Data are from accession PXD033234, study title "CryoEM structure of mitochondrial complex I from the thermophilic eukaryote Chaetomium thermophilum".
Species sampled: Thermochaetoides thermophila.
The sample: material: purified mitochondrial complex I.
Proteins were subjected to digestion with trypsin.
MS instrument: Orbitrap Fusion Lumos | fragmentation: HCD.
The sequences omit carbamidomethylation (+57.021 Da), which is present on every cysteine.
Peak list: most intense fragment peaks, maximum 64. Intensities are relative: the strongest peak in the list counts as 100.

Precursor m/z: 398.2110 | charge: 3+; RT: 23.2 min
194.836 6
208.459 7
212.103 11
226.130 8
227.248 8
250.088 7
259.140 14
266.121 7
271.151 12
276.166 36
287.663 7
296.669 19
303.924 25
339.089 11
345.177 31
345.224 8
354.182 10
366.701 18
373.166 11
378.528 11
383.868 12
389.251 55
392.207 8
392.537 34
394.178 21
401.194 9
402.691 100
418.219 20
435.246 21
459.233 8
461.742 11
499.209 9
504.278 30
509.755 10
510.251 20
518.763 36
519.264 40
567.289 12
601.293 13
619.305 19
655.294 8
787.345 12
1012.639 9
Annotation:
y2: 276.166
y3: 389.251
y4: 504.278
y5: 619.305
y7 2+: 461.742
y8 2+: 518.763
b2: 271.151
b3: 418.219
b4 2+: 287.663
b5 2+: 345.177
b6 2+: 402.691
b7 2+: 459.233
b8 2+: 509.755
y2-NH3: 259.140
y5-H2O: 601.293
y8-NH3 2+: 510.251
b3-NH3: 401.194
b6-NH3: 787.345
b6-NH3 2+: 394.178
parent-H2O 3+: 392.207
parent-NH3 3+: 392.537
y8 2+ M+1: 519.264
Candidates:
1) RNFRDDITR	secure
Elemental formula: C49H81N19O16
Calculated monoisotopic mass: 1191.6109 Da
Bond coverage: 8 of 8
Observed mass: 1191.611 Da
Order not shown by the fragments: none